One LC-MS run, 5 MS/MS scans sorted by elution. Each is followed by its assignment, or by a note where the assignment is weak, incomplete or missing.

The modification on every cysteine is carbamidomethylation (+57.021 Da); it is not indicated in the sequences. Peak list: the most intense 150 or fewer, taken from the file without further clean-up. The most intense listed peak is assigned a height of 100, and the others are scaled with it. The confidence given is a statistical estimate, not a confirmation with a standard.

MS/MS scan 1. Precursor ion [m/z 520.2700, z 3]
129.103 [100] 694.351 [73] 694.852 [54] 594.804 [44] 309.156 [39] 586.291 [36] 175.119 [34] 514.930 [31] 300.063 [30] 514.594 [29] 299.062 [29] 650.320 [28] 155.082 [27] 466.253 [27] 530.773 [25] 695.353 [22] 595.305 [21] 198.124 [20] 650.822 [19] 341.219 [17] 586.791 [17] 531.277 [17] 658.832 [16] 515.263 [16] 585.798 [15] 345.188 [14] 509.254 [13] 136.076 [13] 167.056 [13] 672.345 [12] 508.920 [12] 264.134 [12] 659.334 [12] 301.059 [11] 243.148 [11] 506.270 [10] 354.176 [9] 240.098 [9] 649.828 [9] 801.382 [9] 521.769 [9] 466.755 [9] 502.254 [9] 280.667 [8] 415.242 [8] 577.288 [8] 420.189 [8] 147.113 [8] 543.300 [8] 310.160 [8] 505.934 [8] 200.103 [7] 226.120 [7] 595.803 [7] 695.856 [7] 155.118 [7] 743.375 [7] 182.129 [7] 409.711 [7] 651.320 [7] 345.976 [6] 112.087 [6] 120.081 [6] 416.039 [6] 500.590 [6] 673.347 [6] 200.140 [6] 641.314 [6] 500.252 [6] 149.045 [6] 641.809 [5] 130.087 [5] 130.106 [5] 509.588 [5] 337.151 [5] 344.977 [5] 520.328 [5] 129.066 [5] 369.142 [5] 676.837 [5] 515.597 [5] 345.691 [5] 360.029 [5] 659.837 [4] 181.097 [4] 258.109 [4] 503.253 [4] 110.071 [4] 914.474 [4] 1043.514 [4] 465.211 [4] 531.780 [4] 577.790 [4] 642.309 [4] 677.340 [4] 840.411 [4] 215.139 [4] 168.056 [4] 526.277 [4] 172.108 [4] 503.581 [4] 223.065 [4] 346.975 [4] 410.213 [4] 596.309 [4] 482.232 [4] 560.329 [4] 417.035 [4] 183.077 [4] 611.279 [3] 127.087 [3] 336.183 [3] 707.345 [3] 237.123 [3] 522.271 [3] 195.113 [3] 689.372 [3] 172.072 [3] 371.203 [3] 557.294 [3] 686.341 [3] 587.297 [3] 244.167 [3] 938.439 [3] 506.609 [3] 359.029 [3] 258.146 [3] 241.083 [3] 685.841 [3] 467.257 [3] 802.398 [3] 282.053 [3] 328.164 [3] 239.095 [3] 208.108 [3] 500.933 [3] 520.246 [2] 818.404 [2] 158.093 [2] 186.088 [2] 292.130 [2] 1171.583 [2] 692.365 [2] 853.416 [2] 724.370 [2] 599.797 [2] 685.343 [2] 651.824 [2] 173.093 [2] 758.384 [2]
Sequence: (+43.01)-KAQQELEEQTRR (99%)
Share of listed intensity explained: 55%
Protein: Moesin (MSN, P26038)
Order not shown by the fragments: Q9-R11
Peak labels: imm(R-NH3) = 112.09, y1-NH3 = 158.09, b1 = 172.11, y1 = 175.12, AQ internal = 200.10, b2-NH3 = 226.12, QE-H2O internal = 240.10, b2 = 243.15, QE internal = 258.11, y4++ = 280.67, AQQ internal = 328.16, y5-H2O++ = 336.18, y5++ = 345.19, y5++ isotope = 345.69, b3-NH3 = 354.18, b3 = 371.20, y6++ = 409.71, y6++ isotope = 410.21, y3-NH3 = 415.24, y7++ = 466.25, y7++ isotope = 466.76, y7++ 2nd isotope = 467.26, b4-NH3 = 482.23, precursor-NH3+++ = 514.59, precursor-NH3+++ isotope = 514.93, precursor-NH3+++ 2nd isotope = 515.26, precursor-NH3+++ 3rd isotope = 515.60, y8++ = 530.77, y8++ isotope = 531.28, y8++ 2nd isotope = 531.78, y4-NH3 = 543.30, y4 = 560.33, y9-H2O++ = 585.80, y9-NH3++ = 586.29, y9-NH3++ isotope = 586.79, y9-NH3++ 2nd isotope = 587.30, y9++ = 594.80, y9++ isotope = 595.31, y9++ 2nd isotope = 595.80, y9++ 3rd isotope = 596.31, b5-NH3 = 611.28, y10-H2O++ = 649.83, y10-NH3++ = 650.32, y10-NH3++ isotope = 650.82, y10-NH3++ 2nd isotope = 651.32, y10-NH3++ 3rd isotope = 651.82, y10++ = 658.83, y10++ isotope = 659.33, y10++ 2nd isotope = 659.84, y5-NH3 = 672.35, y5-NH3 isotope = 673.35, y11-H2O++ = 685.34, y11-NH3++ = 685.84, y11-NH3++ isotope = 686.34, y5 = 689.37, y11++ = 694.35, y11++ isotope = 694.85, y11++ 2nd isotope = 695.35, y11++ 3rd isotope = 695.86, b6-NH3 = 724.37, y6-NH3 = 801.38, y6 = 818.40, b7-NH3 = 853.42, y7-NH3 = 914.47, y8-NH3 = 1043.51, y9-NH3 = 1171.58

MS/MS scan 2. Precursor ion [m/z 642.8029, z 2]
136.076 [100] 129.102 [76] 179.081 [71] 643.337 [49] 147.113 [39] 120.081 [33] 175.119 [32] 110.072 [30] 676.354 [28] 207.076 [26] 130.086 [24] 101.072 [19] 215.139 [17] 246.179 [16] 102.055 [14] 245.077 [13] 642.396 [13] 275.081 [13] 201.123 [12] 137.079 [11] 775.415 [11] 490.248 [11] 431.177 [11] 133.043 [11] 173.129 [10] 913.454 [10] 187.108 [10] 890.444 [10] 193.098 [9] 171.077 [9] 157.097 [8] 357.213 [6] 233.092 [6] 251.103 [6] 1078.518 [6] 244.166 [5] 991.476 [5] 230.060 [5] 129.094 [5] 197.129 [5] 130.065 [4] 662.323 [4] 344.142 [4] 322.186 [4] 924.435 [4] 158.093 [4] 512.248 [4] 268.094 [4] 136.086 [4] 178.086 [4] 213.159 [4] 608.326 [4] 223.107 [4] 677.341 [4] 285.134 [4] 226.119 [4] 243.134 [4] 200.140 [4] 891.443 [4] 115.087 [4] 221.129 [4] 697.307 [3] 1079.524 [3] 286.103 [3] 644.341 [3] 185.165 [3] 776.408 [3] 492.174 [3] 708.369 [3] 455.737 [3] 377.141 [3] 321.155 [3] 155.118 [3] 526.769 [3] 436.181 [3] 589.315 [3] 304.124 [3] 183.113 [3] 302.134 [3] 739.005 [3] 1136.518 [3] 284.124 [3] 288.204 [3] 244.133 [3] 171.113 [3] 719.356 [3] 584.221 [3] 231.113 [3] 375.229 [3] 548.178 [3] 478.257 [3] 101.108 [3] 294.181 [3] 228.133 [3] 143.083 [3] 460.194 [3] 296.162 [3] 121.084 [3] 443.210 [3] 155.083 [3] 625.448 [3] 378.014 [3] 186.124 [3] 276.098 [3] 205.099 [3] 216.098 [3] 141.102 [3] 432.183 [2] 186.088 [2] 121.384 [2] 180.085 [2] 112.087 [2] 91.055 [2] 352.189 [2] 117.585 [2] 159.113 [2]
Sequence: (+43.01)-YSTDVSVDEVK (99%)
Share of listed intensity explained: 49%
Order not shown by the fragments: none
Peak labels: imm(K) = 101.11, imm(E) = 102.06, y1-H2O = 129.10, y1-NH3 = 130.09, imm(Y) = 136.08, imm(Y) isotope = 137.08, y1 = 147.11, a1 = 179.08, a1 isotope = 180.09, b1 = 207.08, y2 = 246.18, b2-H2O = 276.10, DVS-H2O internal = 284.12, DVS internal = 302.13, VDE internal = 344.14, y3-H2O = 357.21, y3 = 375.23, b3-H2O = 377.14, SVDE internal = 431.18, SVDE internal isotope = 432.18, VDEV internal = 443.21, y4 = 490.25, b4-H2O = 492.17, y5 = 589.32, y6 = 676.35, y7 = 775.42, y8 = 890.44, y8 isotope = 891.44, y9 = 991.48, y10 = 1078.52, y10 isotope = 1079.52

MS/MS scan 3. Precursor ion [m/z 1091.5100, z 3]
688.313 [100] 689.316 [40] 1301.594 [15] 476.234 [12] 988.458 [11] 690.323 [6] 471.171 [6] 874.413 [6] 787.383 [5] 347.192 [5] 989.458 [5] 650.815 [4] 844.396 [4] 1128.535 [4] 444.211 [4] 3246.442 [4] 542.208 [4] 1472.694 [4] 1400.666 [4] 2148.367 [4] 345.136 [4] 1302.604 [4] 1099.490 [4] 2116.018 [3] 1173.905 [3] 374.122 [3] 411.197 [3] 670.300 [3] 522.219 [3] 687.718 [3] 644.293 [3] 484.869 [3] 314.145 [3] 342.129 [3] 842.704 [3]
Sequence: (+43.01)-QKQEEESLGQVTDQVEVNAQNSVPDEEAK selected as M+1 (55%); alternatively (+43.01)-Q(+0.98)KQEEESLGQVTDQVEVNAQNSVPDEEAK (20%); alternatively (+43.01)-QKQ(+0.98)EEESLGQVTDQVEVNAQNSVPDEEAK (5%); alternatively (+43.01)-QKQEEESLGQ(+0.98)VTDQVEVNAQNSVPDEEAK (5%); alternatively something unlisted (15%)
Protein: Caldesmon (CALD1, Q05682)
Peak labels, taking the likeliest candidate: NAQ internal = 314.15, PDE internal = 342.13, y3 = 347.19, DEE internal = 374.12, b3-NH3 = 411.20, QVTD internal = 444.21, PDEE internal = 471.17, y4 = 476.23, PDEEA internal = 542.21, y6-H2O = 670.30, y6 = 688.31, y6 isotope = 689.32, y6 2nd isotope = 690.32, y7 = 787.38, y8 = 874.41, y9 = 988.46, y9 isotope = 989.46, y10-NH3 = 1099.49, y12 = 1301.59, y12 isotope = 1302.60, b12 = 1400.67

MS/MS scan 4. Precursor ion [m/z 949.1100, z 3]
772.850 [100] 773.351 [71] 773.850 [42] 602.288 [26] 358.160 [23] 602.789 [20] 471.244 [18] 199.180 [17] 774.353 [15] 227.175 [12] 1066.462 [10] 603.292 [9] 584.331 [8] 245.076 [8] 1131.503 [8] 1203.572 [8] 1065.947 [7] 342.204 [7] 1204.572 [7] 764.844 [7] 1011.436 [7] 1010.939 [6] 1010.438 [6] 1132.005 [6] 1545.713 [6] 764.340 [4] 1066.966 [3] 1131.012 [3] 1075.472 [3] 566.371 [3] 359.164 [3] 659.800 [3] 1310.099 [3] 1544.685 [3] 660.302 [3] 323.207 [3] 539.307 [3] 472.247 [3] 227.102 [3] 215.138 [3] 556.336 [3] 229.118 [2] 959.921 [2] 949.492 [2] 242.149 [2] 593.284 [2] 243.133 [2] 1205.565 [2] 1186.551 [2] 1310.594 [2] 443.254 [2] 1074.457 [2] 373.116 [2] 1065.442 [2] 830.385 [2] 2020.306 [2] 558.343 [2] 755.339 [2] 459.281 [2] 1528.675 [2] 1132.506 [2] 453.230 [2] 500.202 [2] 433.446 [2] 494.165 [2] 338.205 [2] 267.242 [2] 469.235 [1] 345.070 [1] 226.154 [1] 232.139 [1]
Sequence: ILDELLQ(+0.98)TCVDPEDCPVCEVAGRR (85%); alternatively something unlisted (15%)
Share of listed intensity explained: 90%
Protein: von Willebrand factor (VWF, P04275)
Order not shown by the fragments: L6-Q7, C9-D11, P12-E13, C15-E19, A21-R24
Peak labels: a2 = 199.18, EL-CO internal = 215.14, PE internal = 227.10, b2 = 227.18, LD internal = 229.12, EL internal = 243.13, DE internal = 245.08, b3 = 342.20, LDE internal = 358.16, LDE internal isotope = 359.16, DCP internal = 373.12, a4 = 443.25, b4-H2O = 453.23, y4 = 459.28, b4 = 471.24, b4 isotope = 472.25, a5 = 556.34, y5 = 558.34, b5 = 584.33, y10-H2O++ = 593.28, y10++ = 602.29, y10++ isotope = 602.79, y10++ 2nd isotope = 603.29, y11++ = 659.80, y11++ isotope = 660.30, y13-NH3++ = 764.34, y13++ = 772.85, y13++ isotope = 773.35, y13++ 2nd isotope = 773.85, y13++ 3rd isotope = 774.35, y7-NH3 = 830.39, y16++ = 959.92, y17++ = 1010.44, y17++ isotope = 1010.94, y17++ 2nd isotope = 1011.44, y18-H2O++ = 1065.95, y18-NH3++ = 1066.46, y18-NH3++ isotope = 1066.97, y19++ = 1131.50, y19++ isotope = 1132.01, y19++ 2nd isotope = 1132.51, y10-NH3 = 1186.55, y10 = 1203.57, y10 isotope = 1204.57, y10 2nd isotope = 1205.57, y22++ = 1310.10, y22++ isotope = 1310.59, y13 = 1544.69

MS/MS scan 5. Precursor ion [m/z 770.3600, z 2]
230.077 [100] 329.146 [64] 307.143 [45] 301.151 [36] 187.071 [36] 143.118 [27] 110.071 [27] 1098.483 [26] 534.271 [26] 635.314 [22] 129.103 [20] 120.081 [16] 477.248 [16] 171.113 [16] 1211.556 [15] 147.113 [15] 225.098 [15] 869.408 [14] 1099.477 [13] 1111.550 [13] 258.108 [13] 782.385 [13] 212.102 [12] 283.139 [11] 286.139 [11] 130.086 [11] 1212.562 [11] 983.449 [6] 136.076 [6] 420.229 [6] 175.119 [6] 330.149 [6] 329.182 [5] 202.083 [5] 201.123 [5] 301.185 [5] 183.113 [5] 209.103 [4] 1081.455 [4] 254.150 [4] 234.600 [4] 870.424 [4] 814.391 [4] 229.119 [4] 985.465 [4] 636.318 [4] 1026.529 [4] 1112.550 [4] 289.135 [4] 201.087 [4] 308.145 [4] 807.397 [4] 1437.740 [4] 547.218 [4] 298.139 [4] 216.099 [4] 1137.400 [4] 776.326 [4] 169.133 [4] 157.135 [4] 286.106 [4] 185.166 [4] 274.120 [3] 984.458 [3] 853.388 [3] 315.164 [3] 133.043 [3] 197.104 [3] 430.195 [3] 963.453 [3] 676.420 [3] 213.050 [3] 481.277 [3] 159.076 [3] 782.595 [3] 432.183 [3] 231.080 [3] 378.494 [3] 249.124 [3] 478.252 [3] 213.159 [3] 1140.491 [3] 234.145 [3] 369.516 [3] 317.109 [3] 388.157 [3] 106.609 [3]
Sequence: (+43.01)-GEVLDNSFTGGICK (99%)
Share of listed intensity explained: 68%
Protein: Complement component C6 (C6, P13671)
Order not shown by the fragments: G1-E2
Peak labels: imm(F) = 120.08, y1-H2O = 129.10, y1-NH3 = 130.09, imm(C(cam)) = 133.04, GI-CO internal = 143.12, y1 = 147.11, TG internal = 159.08, GI internal = 171.11, VL-CO internal = 185.17, EV-CO internal = 201.12, a2 = 202.08, VL internal = 213.16, TGG internal = 216.10, EV internal = 229.12, b2 = 230.08, b2 isotope = 231.08, FT internal = 249.12, IC internal = 274.12, y2-H2O = 289.14, a3 = 301.15, y2 = 307.14, y2 isotope = 308.15, DNS internal = 317.11, b3 = 329.15, TGGI internal = 329.18, b3 isotope = 330.15, y3 = 420.23, LDNS internal = 430.20, y4 = 477.25, y4 isotope = 478.25, y5 = 534.27, y6 = 635.31, y6 isotope = 636.32, y7 = 782.39, y8 = 869.41, y9 = 983.45, y9 isotope = 984.46, y10-NH3 = 1081.46, y10 = 1098.48, y10 isotope = 1099.48, y11 = 1211.56, y11 isotope = 1212.56

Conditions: Sample: Homo sapiens. Sample conditions: material: lung tissue; clinical group: adjacent non-tumor lung; method: label-free LC-MS/MS, Q Exactive, basic reversed-phase fractionation; fraction: bRPLC fraction 11. Protein digestion was performed with trypsin. Fragmentation = HCD.